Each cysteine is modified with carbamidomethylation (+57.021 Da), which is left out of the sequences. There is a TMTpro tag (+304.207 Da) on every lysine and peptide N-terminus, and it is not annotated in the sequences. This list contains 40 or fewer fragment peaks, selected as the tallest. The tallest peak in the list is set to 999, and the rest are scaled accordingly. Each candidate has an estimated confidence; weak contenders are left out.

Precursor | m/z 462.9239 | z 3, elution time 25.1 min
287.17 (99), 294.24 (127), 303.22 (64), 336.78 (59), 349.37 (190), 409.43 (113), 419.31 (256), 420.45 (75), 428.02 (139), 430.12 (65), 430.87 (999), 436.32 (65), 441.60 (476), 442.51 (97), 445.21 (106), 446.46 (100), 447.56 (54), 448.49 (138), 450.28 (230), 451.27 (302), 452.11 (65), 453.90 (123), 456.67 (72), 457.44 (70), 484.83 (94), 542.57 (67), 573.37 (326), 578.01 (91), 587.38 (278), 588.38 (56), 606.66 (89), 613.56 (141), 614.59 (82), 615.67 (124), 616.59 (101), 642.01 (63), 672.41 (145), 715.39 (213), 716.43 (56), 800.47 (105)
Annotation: y4++ at 294.24, y2 at 303.22, b4++ at 336.78, b1 at 419.31, b1 isotope at 420.45, y7++ at 436.32, y3 at 450.28, y8++ at 484.83, b3 at 573.37, y4 at 587.38, y4 isotope at 588.38, b4 at 672.41, y5 at 715.39, y5 isotope at 716.43, b5 at 800.47
Candidates, best first:
#1 NPGVQHFQR | 99%
PTMs: only the fixed ones; Formula: C55[13C]7H96N18[15N]2O16; Precursor error: +0.7 ppm; Explained intensity: 35%; Bond coverage: 7 of 8; Protein match: LHFPL tetraspan subfamily member 2 protein (LHFPL2, Q6ZUX7); Neutral mass: 1385.750 Da

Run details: The sample material stems from Homo sapiens. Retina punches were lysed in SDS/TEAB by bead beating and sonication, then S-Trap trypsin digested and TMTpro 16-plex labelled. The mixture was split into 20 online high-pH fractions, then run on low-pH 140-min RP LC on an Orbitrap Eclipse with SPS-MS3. The sample: material: retina (macular punch inferior to fovea); mixed in multiplex: post-mortem interval 12 h and 18 h, 7 donors; fraction: high pH fraction 22% acetonitrile. Proteins were digested with trypsin. Fragmentation by CID; spectra measured on Orbitrap Eclipse. Fragments were measured at unit resolution, so match them within 0.5 m/z.